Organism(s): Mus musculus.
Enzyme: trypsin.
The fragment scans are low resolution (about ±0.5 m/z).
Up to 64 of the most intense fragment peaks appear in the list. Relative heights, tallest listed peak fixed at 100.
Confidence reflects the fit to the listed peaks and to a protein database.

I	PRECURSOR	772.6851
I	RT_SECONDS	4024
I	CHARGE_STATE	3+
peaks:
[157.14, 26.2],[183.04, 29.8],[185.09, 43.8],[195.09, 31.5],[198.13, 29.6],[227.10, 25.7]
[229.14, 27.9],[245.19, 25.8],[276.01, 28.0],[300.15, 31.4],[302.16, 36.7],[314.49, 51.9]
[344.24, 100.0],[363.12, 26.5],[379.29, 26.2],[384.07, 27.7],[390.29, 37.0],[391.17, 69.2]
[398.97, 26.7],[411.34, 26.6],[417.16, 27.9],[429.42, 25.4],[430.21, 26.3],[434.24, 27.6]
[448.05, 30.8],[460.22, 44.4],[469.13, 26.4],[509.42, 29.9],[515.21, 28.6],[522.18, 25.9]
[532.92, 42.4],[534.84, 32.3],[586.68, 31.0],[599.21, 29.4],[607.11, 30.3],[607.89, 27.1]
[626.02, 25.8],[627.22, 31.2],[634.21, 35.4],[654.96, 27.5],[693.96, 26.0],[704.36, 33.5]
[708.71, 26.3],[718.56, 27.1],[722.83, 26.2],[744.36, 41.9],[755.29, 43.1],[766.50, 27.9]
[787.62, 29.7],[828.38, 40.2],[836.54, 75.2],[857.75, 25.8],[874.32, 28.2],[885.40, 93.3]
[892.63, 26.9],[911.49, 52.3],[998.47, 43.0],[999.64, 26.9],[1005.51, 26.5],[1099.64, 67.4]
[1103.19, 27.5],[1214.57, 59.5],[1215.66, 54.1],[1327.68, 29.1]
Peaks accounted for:
| m/z | ion |
|---|---|
| 390.29 | y3 |
| 634.21 | y5 |
| 828.38 | y7 |
| 885.40 | y8 |
| 998.47 | y9 |
| 1099.64 | y10 |
| 1214.57 | y11 |
| 1327.68 | y12 |
| 892.63 | y16(2+) |
| 276.01 | b3 |
| 391.17 | b4 |
| 157.14 | y1-H2O |
| 515.21 | b6-H2O |
| 1005.51 | b20-H2O(2+) |
| 363.12 | a4 |
| 434.24 | a5 |
| 999.64 | y9 iso1 |
| 1215.66 | y11 iso1 |
First choice: SGMDAALDDLIDTLGGHEDTNR [99%]
Mods: none
Elemental formula: C93H150N28O39S
Mass error: -0.0 ppm
Explained intensity: 33%
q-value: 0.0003
Source protein: Calpastatin (Cast, P51125)
Position in protein: 232-253
Order not fixed by the main ion series: S1-M3, L7-L10, G16-H17, E18-D19, T20-R22